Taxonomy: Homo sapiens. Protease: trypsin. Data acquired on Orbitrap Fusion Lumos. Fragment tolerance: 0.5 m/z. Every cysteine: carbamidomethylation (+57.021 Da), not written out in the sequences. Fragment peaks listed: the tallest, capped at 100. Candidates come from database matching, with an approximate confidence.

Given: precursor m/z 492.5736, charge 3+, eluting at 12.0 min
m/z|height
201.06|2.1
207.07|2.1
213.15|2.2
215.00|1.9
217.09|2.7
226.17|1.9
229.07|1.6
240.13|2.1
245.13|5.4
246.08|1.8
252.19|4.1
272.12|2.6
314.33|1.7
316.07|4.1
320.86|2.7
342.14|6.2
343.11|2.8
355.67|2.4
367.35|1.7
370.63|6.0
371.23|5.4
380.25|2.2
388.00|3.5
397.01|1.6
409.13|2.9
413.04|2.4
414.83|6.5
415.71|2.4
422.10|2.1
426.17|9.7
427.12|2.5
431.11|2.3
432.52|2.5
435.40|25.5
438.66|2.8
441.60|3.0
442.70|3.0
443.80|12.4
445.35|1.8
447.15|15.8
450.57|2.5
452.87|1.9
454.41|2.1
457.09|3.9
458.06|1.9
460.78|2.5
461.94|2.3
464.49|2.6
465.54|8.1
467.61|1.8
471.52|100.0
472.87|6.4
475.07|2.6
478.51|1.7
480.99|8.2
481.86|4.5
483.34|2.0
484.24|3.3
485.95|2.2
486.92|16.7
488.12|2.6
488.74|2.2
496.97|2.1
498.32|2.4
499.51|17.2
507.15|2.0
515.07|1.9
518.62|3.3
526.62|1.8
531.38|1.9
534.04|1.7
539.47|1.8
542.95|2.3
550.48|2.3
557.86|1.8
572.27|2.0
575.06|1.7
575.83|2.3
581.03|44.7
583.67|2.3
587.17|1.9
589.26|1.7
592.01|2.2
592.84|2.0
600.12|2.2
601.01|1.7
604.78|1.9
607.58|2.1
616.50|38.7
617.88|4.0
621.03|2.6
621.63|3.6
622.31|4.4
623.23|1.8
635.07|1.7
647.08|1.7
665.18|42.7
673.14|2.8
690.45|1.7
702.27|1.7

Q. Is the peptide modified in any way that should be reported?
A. Modified: yes (oxidation on M1).

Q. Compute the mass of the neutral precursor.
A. By the relation M = (m/z − 1.00728) × 3, M is 1474.699 Da.

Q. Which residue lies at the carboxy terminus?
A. R, arginine.

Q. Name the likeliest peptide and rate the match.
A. {"M[+15.9949]PAYQETGRPGPR": "high, 99%"}

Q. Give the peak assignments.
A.
272.12: y2+
426.17: y4+
435.40: y8++
499.51: y9++
581.03: y10++
616.50: y11++
665.18: y12++
443.80: y12+++
245.13: b2+
316.07: b3+
486.92: p-H2O+++
427.12: y4+ 13C